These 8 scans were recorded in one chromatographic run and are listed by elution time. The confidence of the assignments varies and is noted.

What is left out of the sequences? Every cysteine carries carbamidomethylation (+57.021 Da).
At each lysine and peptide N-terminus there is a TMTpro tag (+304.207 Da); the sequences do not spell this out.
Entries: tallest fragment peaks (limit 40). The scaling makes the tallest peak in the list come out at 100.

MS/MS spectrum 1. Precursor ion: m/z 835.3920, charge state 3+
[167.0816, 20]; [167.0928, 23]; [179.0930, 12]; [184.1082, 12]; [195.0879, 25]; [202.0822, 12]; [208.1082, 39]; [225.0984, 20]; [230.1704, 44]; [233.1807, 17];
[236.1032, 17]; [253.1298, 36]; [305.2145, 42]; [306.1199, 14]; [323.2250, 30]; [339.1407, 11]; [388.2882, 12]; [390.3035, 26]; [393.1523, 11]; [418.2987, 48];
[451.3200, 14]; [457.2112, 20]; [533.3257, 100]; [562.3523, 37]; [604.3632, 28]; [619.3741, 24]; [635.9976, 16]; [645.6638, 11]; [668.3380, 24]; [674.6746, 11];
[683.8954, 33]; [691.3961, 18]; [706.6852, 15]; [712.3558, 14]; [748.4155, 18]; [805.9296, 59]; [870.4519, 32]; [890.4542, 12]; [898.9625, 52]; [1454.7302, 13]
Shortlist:
- IDASKNEEDEGHSNSS(ph)P	60%
- IDASKNEEDEGHSNS(ph)SP	20%
- IDASKNEEDEGHS(ph)NSSP	10%
Species: Mus musculus
Explained peaks under the best match: 167.0928 internal GH-28, 195.0879 internal GH, 202.0822 internal SN, 225.0984 internal HS, 305.2145 cleaved tag, 339.1407 internal HSN, 390.3035 a(1), 418.2987 b(1), 533.3257 b(2), 562.3523 b(5)^2, 604.3632 b(3), 619.3741 b(6)^2, 683.8954 b(7)^2, 691.3961 b(4), 748.4155 b(8)^2, 805.9296 b(9)^2, 870.4519 b(10)^2, 890.4542 b(11)-17^2, 898.9625 b(11)^2

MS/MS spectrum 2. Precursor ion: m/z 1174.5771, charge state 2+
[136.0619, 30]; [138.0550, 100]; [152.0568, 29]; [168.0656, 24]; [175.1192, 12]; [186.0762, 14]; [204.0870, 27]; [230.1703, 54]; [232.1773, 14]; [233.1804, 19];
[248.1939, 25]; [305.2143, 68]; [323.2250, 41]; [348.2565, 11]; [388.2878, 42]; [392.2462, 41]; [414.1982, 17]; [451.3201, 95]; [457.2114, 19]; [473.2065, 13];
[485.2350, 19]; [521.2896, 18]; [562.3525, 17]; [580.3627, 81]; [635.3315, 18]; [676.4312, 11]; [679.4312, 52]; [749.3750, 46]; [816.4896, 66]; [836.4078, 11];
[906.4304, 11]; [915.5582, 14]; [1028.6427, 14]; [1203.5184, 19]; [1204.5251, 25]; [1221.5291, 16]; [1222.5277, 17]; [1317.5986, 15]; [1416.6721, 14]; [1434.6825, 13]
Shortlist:
- SENNSS(ph)NSDIVHVEK selected as M+1	60%
- SENNSSNS(ph)DIVHVEK selected as M+1	35%
Species: Mus musculus
Explained peaks under the best match: 305.2143 cleaved tag, 392.2462 b(1), 451.3201 y(1), 521.2896 b(2), 562.3525 y(2)-18, 580.3627 y(2), 635.3315 b(3), 679.4312 y(3), 749.3750 b(4), 816.4896 y(4), 836.4078 b(5), 915.5582 y(5), 1028.6427 y(6), 1221.5291 b(9)-98, 1222.5277 b(9)-98 isotope

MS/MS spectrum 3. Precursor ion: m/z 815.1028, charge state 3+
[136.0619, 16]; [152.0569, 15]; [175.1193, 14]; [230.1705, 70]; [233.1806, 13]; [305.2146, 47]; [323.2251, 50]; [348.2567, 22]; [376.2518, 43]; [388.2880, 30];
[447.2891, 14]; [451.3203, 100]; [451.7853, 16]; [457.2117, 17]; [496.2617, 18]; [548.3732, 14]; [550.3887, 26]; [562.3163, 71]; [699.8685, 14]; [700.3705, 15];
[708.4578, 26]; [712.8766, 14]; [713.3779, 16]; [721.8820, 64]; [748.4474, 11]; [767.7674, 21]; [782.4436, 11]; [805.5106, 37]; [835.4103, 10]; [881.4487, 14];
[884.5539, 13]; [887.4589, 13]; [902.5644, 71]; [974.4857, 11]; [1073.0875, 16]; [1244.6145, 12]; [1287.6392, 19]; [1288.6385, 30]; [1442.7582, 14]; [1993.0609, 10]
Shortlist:
- AADSGERPLATS(ph)PPGTVK selected as M+1	90%
- AADSGERPLAT(ph)SPPGTVK selected as M+1	5%
Formula: C90[13C]14H175N24[15N]4O36P; Backbone bonds with an ion: 10 of 17; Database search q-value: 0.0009; Species: Mus musculus; Stretches of unproven order: S4-E6, P8-S12, G15-T16
Explained peaks under the best match: 305.2146 cleaved tag, 348.2567 a(1), 376.2518 b(1), 447.2891 b(2), 451.3203 y(1), 451.7853 y(6)^2, 496.2617 b(7)^2, 550.3887 y(2), 562.3163 b(3), 708.4578 y(4), 721.8820 b(12)-98^2, 805.5106 y(5), 835.4103 b(6), 884.5539 y(6)-18, 902.5644 y(6), 974.4857 b(7)-17, 1442.7582 b(12)-98

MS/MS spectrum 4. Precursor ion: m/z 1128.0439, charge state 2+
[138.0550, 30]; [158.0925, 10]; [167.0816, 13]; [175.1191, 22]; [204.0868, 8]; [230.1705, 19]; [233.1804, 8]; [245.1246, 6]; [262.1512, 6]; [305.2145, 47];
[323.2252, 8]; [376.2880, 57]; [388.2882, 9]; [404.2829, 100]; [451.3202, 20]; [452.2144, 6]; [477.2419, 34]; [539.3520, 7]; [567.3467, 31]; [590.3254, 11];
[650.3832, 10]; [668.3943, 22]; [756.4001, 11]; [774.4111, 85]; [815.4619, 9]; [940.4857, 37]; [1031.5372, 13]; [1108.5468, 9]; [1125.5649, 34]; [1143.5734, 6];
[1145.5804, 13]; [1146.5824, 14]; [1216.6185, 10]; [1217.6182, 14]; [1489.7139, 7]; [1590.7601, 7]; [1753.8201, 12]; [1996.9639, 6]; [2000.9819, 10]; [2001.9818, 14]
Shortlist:
- VYTFTDNAPS(ph)PSIGSASR selected as M+1	98%
Formula: C89[13C]7H150N23[15N]2O35P; Backbone bonds with an ion: 12 of 17; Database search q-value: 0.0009; Stretches of unproven order: T5-D6, P9-S10, P11-S12, G14-A16
Explained peaks: 158.0925 y(1)-17, 175.1191 y(1), 245.1246 y(2)-17, 262.1512 y(2), 305.2145 cleaved tag, 376.2880 a(1), 404.2829 b(1), 477.2419 y(5), 539.3520 a(2), 567.3467 b(2), 590.3254 y(6), 650.3832 b(3)-18, 668.3943 b(3), 756.4001 y(8)-18, 774.4111 y(8), 815.4619 b(4), 940.4857 y(10)-98, 1031.5372 b(6), 1125.5649 y(12)-98, 1145.5804 b(7), 1146.5824 b(7) isotope, 1216.6185 b(8), 1217.6182 b(8) isotope

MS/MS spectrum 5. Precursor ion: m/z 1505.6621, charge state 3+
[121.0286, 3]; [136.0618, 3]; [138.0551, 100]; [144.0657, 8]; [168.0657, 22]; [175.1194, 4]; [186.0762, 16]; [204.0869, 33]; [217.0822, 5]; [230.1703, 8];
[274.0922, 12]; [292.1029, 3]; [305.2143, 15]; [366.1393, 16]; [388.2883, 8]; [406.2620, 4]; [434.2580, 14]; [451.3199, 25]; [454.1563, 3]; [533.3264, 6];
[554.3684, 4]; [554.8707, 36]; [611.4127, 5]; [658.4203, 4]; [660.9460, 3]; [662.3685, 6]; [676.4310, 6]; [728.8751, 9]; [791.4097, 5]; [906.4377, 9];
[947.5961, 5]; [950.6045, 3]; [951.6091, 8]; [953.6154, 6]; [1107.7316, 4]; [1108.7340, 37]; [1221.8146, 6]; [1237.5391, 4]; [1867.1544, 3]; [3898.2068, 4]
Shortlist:
- EVEEDSEDEEMS(ph)EDEDDS(ph)SGEEEVVIPQKK selected as M+1	30%
- EVEEDSEDEEMSEDEDDS(ph)S(ph)GEEEVVIPQKK selected as M+1	25%
- EVEEDSEDEEMS(ph)EDEDDSS(ph)GEEEVVIPQKK selected as M+1	25%
- something unlisted	20%
Species: Mus musculus
Explained peaks under the best match: 305.2143 cleaved tag, 406.2620 a(1), 434.2580 b(1), 451.3199 y(1), 533.3264 b(2), 554.8707 y(4)^2, 611.4127 y(5)^2, 658.4203 internal PQK, 660.9460 y(6)^2, 662.3685 b(3), 791.4097 b(4), 906.4377 b(5), 1108.7340 y(4), 1221.8146 y(5), 1237.5391 b(8)

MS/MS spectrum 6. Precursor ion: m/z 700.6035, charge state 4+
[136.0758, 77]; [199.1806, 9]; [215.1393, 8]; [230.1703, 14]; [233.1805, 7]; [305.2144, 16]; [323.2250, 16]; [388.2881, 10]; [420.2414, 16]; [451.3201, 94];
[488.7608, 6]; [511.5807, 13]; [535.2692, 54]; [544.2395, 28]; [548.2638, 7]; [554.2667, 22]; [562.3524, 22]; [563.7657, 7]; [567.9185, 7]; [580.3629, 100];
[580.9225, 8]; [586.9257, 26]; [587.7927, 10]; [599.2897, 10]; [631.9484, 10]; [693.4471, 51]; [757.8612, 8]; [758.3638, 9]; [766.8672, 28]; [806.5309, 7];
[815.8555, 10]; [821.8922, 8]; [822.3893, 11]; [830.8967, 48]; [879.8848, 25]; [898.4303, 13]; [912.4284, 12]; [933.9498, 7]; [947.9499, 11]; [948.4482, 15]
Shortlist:
- DDERRES(ph)ATADAGYAILEK selected as M+1	90%
- DDERRESAT(ph)ADAGYAILEK selected as M+1	5%
Formula: C103[13C]14H191N28[15N]4O44P; Backbone bonds with an ion: 10 of 18; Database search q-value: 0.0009; Species: Mus musculus; Stretches of unproven order: E3-R5, E6-D11, Y14-A15
Explained peaks under the best match: 136.0758 Imm-Y, 305.2144 cleaved tag, 420.2414 b(1), 451.3201 y(1), 488.7608 b(5)^2, 535.2692 b(2), 544.2395 b(11)^3, 562.3524 y(2)-18, 567.9185 b(12)^3, 580.3629 y(2), 586.9257 b(13)^3, 587.7927 b(7)-98^2, 693.4471 y(3), 766.8672 b(11)-98^2, 806.5309 y(4), 815.8555 b(11)^2, 830.8967 b(13)-98^2, 879.8848 b(13)^2, 912.4284 b(14)-98^2, 947.9499 b(15)-98^2, 948.4482 b(15)-98^2 isotope

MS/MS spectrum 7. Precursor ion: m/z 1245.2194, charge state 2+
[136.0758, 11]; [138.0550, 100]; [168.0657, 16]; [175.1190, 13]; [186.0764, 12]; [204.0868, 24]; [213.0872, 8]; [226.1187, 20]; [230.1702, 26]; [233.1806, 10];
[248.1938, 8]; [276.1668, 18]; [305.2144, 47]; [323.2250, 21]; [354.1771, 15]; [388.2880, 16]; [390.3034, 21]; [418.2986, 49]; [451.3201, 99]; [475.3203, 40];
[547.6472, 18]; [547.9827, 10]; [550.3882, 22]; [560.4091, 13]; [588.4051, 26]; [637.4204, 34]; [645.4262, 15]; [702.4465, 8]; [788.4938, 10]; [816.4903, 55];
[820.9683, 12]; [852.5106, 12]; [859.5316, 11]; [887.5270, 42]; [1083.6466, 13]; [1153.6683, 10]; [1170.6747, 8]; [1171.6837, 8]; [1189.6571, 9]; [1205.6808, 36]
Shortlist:
- LGLGGNAPVSIPQQSQSVK selected as M+1	90%
Formula: C97[13C]14H188N26[15N]4O33; Backbone bonds with an ion: 14 of 18; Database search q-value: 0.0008; Species: Mus musculus; Stretches of unproven order: P8-V9, P12-Q14, S15-Q16
Explained peaks: 226.1187 internal PQ, 305.2144 cleaved tag, 354.1771 internal PQQ, 390.3034 a(1), 418.2986 b(1), 451.3201 y(1), 475.3203 b(2), 550.3882 y(2), 560.4091 a(3), 588.4051 b(3), 637.4204 y(3), 645.4262 b(4), 702.4465 b(5), 788.4938 a(6), 816.4903 b(6), 852.5106 y(5), 859.5316 a(7), 887.5270 b(7), 1083.6466 b(9), 1170.6747 b(10), 1171.6837 b(10) isotope, 1205.6808 y(8)

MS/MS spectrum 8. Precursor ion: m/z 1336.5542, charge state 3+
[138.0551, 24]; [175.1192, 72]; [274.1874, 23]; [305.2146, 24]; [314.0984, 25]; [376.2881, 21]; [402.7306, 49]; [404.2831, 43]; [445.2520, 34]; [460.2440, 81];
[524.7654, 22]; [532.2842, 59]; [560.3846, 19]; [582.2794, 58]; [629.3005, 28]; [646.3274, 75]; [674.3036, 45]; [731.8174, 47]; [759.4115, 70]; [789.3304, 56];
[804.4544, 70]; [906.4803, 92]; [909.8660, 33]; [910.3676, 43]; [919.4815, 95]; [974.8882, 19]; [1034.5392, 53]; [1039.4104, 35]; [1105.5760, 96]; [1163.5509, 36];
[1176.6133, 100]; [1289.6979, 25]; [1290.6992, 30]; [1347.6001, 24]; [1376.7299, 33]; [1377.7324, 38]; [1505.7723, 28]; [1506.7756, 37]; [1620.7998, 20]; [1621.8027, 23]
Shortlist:
- VREDDEDS(ph)DDDGS(ph)DEEIDESLAAQFLNSGNVR selected as M+2	99%
Formula: C149[13C]7H244N42[15N]2O75P2; Backbone bonds with an ion: 20 of 31; Species: Mus musculus; Stretches of unproven order: E3-D4, S8-I17, G29-N30
Explained peaks: 175.1192 y(1), 274.1874 y(2), 305.2146 cleaved tag, 376.2881 a(1), 402.7306 b(4)^2, 404.2831 b(1), 445.2520 y(4), 460.2440 b(5)^2, 524.7654 b(6)^2, 532.2842 y(5), 560.3846 b(2), 582.2794 b(7)^2, 629.3005 y(6)-17, 646.3274 y(6), 674.3036 b(9)-98^2, 731.8174 b(10)-98^2, 759.4115 y(7), 789.3304 b(11)-98^2, 804.4544 b(4), 906.4803 y(8), 919.4815 b(5), 1034.5392 y(9), 1105.5760 y(10), 1163.5509 b(7), 1176.6133 y(11), 1289.6979 y(12), 1290.6992 y(12) isotope, 1347.6001 b(9)-98, 1376.7299 y(13), 1377.7324 y(13) isotope, 1505.7723 y(14), 1506.7756 y(14) isotope, 1620.7998 y(15), 1621.8027 y(15) isotope

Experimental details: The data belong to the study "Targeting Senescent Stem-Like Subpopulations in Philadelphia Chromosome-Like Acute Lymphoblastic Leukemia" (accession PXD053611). Origin (species): Mus musculus. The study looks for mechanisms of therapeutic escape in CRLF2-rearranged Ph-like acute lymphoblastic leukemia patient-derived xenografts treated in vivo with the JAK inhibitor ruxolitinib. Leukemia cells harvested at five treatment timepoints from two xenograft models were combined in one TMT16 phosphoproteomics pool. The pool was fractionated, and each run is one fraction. Experimental condition: run type: fraction series; material: leukemia cells from xenograft; health: CRLF2-rearranged Ph-like B-cell acute lymphoblastic leukemia; treatment: ruxolitinib in vivo; extract: TiO2 phosphopeptide enrichment; mixed channels: ruxolitinib 0, 3, 7, 28, 56 days in two xenograft models; fraction: 19. Cleavage enzyme: trypsin. Setup: Q Exactive HF, HCD.